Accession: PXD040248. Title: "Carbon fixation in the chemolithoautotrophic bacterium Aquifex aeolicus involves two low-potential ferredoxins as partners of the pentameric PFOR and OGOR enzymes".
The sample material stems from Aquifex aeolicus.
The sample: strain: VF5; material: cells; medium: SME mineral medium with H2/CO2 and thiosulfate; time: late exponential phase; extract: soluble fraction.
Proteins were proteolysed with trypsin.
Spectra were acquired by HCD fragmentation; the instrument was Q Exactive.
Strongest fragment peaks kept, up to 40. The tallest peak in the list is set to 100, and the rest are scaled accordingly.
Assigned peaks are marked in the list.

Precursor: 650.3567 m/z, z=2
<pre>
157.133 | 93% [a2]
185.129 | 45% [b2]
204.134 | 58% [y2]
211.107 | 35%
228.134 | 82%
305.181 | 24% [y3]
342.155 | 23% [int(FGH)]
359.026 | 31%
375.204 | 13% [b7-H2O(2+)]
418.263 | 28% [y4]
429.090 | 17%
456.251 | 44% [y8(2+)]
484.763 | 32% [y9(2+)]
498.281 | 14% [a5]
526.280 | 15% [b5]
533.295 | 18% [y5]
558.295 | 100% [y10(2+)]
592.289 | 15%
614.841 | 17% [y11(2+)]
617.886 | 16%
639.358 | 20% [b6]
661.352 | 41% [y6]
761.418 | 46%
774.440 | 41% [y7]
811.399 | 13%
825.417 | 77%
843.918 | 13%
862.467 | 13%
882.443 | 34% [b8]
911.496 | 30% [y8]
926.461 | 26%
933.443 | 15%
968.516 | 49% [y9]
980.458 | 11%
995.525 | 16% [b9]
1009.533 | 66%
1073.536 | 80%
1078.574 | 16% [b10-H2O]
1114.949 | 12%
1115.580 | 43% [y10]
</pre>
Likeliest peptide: AIFGHIQDLTGK
Match confidence: 75%
Alternatives: ALFGHLQDLTGK - 25%
The sequence fits with Ile and with Leu.